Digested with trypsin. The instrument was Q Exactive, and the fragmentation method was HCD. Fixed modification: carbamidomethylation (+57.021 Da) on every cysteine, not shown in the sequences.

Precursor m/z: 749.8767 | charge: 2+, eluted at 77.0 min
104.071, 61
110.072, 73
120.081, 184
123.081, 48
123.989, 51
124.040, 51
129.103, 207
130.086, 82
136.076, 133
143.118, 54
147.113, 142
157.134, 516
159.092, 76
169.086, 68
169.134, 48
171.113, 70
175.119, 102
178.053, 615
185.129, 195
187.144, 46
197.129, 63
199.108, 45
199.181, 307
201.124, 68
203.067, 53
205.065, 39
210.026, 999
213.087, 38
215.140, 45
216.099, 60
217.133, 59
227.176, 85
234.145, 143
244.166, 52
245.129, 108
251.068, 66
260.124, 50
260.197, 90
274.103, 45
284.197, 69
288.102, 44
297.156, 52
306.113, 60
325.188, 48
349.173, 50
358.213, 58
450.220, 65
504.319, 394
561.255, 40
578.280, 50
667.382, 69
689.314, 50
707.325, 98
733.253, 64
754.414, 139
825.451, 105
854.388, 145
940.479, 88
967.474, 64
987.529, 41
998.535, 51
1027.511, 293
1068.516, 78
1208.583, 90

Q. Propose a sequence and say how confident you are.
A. LLGM[+15.9949]TLFEQTDSK
ID confidence: near certain

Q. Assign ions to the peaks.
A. y(1) +K = 147.113 | y(2) +S = 234.145 | y(3) +D = 349.173 | y(4) +T = 450.220 | y(5) +Q = 578.280 | y(6) +E = 707.325 | y(7) +F = 854.388 | y(8) +L = 967.474 | y(9) +T = 1068.516 | b(2) +LL = 227.176 | b(3) +G = 284.197 | y(1)-H2O = 129.103 | y(1)-NH3 = 130.086 | y(5)-NH3 = 561.255 | y(6)-H2O = 689.314 | y(11)-CH4SO = 1208.583 | a(2) = 199.181 | internal GM[+15.9949]T-H2O = 288.102 | internal GM[+15.9949]T = 306.113 | F immonium = 120.081

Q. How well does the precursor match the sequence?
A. The error is +0.2 ppm relative to the theoretical m/z of 749.8765.

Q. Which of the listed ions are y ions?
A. y1, y2, y3, y4, y5, y6, y7, y8 and y9.

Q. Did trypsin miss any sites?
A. Missed sites: 0.

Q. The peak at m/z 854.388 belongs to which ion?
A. m/z 854.388: y(7), the last 7 residues (FEQTDSK), charge 1+.